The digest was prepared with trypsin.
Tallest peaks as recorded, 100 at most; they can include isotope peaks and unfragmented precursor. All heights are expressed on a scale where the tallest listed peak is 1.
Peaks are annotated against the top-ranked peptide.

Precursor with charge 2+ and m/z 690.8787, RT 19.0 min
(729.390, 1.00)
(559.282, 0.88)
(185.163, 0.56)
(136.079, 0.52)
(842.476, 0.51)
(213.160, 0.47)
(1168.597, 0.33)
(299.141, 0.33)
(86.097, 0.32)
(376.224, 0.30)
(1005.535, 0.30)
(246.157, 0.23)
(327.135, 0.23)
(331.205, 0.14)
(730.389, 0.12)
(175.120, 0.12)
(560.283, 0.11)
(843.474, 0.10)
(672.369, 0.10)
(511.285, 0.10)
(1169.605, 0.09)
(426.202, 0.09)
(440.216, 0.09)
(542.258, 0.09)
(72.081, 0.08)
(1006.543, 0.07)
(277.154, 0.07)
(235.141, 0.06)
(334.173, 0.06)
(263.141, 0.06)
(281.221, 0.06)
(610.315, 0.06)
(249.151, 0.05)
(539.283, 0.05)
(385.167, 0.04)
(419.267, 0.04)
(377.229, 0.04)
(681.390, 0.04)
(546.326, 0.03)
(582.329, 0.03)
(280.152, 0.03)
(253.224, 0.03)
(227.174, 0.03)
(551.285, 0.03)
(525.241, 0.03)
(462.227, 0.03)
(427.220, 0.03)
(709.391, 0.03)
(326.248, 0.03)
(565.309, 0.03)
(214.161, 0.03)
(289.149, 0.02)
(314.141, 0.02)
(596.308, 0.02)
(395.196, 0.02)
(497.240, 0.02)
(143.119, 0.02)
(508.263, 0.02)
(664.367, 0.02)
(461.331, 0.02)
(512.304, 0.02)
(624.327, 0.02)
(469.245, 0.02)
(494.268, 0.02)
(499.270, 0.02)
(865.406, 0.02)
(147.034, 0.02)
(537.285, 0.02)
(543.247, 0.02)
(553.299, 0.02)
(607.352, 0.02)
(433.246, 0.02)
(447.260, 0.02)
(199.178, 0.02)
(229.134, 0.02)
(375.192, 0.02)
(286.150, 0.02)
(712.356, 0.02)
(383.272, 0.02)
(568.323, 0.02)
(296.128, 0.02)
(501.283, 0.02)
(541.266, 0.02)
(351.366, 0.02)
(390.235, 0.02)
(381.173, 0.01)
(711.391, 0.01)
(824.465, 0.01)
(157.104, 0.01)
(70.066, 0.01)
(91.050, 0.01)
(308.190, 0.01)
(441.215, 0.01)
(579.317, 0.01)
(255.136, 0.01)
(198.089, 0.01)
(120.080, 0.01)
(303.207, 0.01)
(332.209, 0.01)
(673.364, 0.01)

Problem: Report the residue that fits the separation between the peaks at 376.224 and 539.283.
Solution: Gap 163.059: tyrosine (Y), residue mass 163.063.

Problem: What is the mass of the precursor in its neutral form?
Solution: (m/z − 1.00728) × 2 = 1379.743 Da.

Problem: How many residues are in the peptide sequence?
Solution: Its length is 12 residues.

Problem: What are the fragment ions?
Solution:
* 70.066 = immonium P
* 72.081 = immonium V
* 86.097 = immonium L/I
* 136.079 = immonium Y
* 175.120 = y1
* 185.163 = a2
* 213.160 = b2
* 214.161 = b2 M+1
* 229.134 = y2-NH3
* 235.141 = internal VY-CO
* 246.157 = y2
* 263.141 = internal VY
* 277.154 = internal YL
* 299.141 = internal YY-CO
* 327.135 = internal YY
* 334.173 = internal YLG
* 375.192 = y3
* 376.224 = b3
* 377.229 = b3 M+1
* 385.167 = internal PSEA
* 426.202 = internal VYY
* 427.220 = internal IPSE
* 440.216 = internal YYL
* 441.215 = internal YYL M+1
* 447.260 = internal YLGI
* 462.227 = y4
* 494.268 = y9-H2O^2+
* 497.240 = internal YYLG
* 511.285 = a4
* 539.283 = b4
* 541.266 = y5-H2O
* 542.258 = y5-NH3
* 559.282 = y5
* 560.283 = y5 M+1
* 672.369 = y6
* 673.364 = y6 M+1
* 681.390 = a6
* 709.391 = b6
* 711.391 = y7-H2O
* 712.356 = y7-NH3
* 729.390 = y7
* 730.389 = y7 M+1
* 824.465 = y8-H2O
* 842.476 = y8
* 843.474 = y8 M+1
* 1005.535 = y9
* 1006.543 = y9 M+1
* 1168.597 = y10
* 1169.605 = y10 M+1

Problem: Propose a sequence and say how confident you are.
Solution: IVYYLGIPSEAR
Probability: 99%
Competing matches: none found